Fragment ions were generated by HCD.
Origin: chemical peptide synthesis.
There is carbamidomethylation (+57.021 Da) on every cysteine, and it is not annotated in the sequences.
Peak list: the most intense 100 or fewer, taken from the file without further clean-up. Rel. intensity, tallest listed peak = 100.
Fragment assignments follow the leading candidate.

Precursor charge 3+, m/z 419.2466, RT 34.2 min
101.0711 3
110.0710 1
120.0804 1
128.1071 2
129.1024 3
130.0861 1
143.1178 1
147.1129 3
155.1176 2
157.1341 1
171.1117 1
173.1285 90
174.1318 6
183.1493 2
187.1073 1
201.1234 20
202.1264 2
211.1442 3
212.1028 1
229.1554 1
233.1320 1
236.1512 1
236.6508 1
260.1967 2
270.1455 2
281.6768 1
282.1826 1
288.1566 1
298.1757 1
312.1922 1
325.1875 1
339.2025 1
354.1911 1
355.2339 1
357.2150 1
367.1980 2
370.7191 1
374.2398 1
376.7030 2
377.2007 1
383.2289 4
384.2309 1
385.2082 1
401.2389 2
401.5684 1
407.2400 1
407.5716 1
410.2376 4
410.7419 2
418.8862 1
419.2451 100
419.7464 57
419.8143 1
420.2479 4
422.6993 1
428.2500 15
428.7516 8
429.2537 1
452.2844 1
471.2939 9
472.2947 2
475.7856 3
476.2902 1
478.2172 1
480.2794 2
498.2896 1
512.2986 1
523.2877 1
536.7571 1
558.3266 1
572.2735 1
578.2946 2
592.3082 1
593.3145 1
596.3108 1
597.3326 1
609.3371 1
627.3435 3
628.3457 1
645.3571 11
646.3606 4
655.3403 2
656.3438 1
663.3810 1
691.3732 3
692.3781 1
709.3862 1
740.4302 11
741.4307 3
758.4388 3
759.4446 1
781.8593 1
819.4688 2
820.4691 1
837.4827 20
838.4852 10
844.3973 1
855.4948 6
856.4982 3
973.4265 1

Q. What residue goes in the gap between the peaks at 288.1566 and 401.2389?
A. The two peaks differ by 113.0823; this matches leucine or isoleucine (L/I), residue mass 113.0841.

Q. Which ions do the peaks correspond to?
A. 147.1129 = y1 +K, 260.1967 = y2 +I, 374.2398 = y3 +N, 471.2939 = y4 +P, 236.1512 = y4²⁺, 558.3266 = y5 +S, 645.3571 = y6 +S, 758.4388 = y7 +L, 855.4948 = y8 +P, 428.2500 = y8²⁺, 201.1234 = b2 +TV, 288.1566 = b3 +S, 401.2389 = b4 +L, 498.2896 = b5 +P, 129.1024 = y1-H2O, 130.0861 = y1-NH3, 357.2150 = y3-NH3, 627.3435 = y6-H2O, 740.4302 = y7-H2O, 370.7191 = y7-H2O²⁺, 837.4827 = y8-H2O, 475.7856 = y9-H2O²⁺, 270.1455 = b3-H2O, 383.2289 = b4-H2O, 480.2794 = b5-H2O, 173.1285 = a2, 419.2451 = prec³⁺, 183.1493 = int LP-CO, 187.1073 = int VS, 211.1442 = int LP, 212.1028 = int PN, 298.1757 = int SLP, 325.1875 = int PNI, 385.2082 = int PLSS, 174.1318 = a2 isotope, 202.1264 = b2 isotope, 384.2309 = b4-H2O isotope, 428.7516 = y8²⁺ isotope, 429.2537 = y8²⁺ 2nd isotope, 472.2947 = y4 isotope, 476.2902 = y9-H2O²⁺ isotope, 628.3457 = y6-H2O isotope, 646.3606 = y6 isotope, 741.4307 = y7-H2O isotope, 759.4446 = y7 isotope, 838.4852 = y8-H2O isotope, 856.4982 = y8 isotope

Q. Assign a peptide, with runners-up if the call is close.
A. TVSLPLSSPNIK, probability 99%

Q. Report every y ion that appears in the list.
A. y1, y2, y3, y4, y5, y6, y7 and y8.